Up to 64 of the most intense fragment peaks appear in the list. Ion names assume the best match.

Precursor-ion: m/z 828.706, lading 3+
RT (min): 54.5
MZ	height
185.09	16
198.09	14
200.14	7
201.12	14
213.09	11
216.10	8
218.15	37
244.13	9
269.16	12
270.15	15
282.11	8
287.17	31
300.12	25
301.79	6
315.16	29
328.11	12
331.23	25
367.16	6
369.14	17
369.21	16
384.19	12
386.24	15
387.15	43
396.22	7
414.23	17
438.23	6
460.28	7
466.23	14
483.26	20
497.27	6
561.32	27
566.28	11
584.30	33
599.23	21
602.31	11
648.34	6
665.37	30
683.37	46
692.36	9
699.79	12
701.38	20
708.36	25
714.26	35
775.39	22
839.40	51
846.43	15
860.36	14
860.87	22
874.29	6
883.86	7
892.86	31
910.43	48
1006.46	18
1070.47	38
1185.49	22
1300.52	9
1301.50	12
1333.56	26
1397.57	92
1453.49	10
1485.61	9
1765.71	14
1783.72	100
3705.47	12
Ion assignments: 218.15 [y2 +AK] | 331.23 [y3 +L] | 460.28 [y4 +E] | 561.32 [y5 +T] | 708.36 [y6 +M[Oxidation]] | 839.40 [y7 +M] | 910.43 [y8 +A] | 1070.47 [y9 +C[Carbamidomethyl]] | 1185.49 [y10 +D] | 1300.52 [y11 +D] | 1397.57 [y12 +P] | 1783.72 [y16] | 216.10 [b3 +GTG] | 315.16 [b4 +V] | 414.23 [b5 +V] | 602.31 [b7 +TS] | 701.38 [b8 +V] | 200.14 [y2-H2O] | 201.12 [y2-NH3] | 1765.71 [y16-H2O] | 883.86 [y16-NH3 2+] | 198.09 [b3-H2O] | 396.22 [b5-H2O] | 497.27 [b6-H2O] | 584.30 [b7-H2O] | 683.37 [b8-H2O] | 287.17 [a4] | 386.24 [a5] | 185.09 [int(PS)] | 213.09 [int(PD)] | 282.11 [int(PSD-H2O)] | 300.12 [int(PSD)] | 328.11 [int(PDD)] | 387.15 [int(PSDS)] | 599.23 [int(PSDSPD)]
ID: GTGVVTSVPSDSPDDC[Carbamidomethyl]AMM[Oxidation]TELAK, probability 85%; else GTGVVTSVPSDSPDDC[Carbamidomethyl]AM[Oxidation]MTELAK, probability 15%
Positional isomers that this scan does not fully resolve.
Mods: carbamidomethylation on C16 and oxidation on M19 | Elemental formula: C100H166N26O41S3 | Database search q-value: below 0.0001 | Taxon: Sordaria macrospora | Neutral mass: 2483.096 Da

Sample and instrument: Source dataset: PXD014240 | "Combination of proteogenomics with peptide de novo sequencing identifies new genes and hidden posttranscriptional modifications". The sample is from Sordaria macrospora. The digest was prepared with trypsin.